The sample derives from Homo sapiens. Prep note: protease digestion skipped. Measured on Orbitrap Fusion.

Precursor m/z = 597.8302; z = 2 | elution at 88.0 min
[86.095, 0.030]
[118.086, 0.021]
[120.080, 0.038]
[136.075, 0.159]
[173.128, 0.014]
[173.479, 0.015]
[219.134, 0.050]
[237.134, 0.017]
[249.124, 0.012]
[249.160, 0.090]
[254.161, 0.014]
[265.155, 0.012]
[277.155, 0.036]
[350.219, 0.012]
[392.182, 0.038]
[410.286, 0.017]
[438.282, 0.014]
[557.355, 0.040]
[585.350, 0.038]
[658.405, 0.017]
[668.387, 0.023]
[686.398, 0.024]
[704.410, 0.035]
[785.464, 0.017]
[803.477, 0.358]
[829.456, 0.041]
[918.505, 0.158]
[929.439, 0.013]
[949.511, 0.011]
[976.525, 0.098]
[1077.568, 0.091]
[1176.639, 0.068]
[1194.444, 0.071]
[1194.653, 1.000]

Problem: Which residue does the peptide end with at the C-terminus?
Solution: Valine (V)

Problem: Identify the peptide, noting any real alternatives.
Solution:
1. YLDPRLAFTV	99%

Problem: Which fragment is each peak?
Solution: 118.09 is y1, 219.13 is y2, 803.48 is y7, 918.51 is y8, 277.16 is b2, 392.18 is b3, 829.46 is b7, 976.53 is b8, 1077.57 is b9, 785.46 is y7-H2O, 249.16 is a2, 1194.65 is p, 249.12 is int. FT, 254.16 is int. PR, 438.28 is int. PRLA, 585.35 is int. PRLAF, 686.40 is int. PRLAFT, 86.10 is L/I immonium, 120.08 is F immonium, 136.08 is Y immonium

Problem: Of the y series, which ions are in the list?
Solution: y1, y2, y7 and y8.